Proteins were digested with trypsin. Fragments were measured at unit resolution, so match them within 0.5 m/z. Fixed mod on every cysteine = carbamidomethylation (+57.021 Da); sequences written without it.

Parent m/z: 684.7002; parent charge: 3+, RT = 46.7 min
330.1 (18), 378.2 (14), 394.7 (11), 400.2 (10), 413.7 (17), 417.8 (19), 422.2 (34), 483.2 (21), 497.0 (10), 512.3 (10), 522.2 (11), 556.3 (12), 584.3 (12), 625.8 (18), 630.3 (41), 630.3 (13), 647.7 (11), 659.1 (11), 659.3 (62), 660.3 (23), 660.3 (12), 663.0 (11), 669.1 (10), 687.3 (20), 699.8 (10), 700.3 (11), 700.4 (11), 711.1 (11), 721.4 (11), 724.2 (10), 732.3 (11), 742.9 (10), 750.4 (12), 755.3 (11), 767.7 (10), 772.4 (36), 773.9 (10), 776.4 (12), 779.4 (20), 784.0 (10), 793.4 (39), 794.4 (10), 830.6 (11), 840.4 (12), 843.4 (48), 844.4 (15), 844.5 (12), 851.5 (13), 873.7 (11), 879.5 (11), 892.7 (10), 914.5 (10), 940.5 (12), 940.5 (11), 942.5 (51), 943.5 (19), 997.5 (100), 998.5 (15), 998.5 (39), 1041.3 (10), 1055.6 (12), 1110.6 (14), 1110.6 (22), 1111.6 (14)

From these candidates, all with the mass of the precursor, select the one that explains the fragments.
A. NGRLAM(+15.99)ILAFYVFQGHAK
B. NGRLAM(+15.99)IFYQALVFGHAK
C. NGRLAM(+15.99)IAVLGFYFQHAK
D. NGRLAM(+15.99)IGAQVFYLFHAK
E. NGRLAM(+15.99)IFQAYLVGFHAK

C. Matched b and y ions by option: 6 for A, 5 for B, 15 for C, 4 for D and 4 for E.

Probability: 99%
Assignments:
997.5: y8
659.3: b6
942.5: b9
843.4: b8
630.3: y5
793.4: y6
772.4: b7
422.2: b8++
660.3: b6 iso1
1110.6: y9
483.2: y4
943.5: b9 iso1
330.1: b6++
844.4: b8 iso1
998.5: y8 iso1
1111.6: y9 iso1
776.4: b14-H2O++ or y6-NH3
1055.6: b10
940.5: y7
512.3: b5
794.4: y6 iso1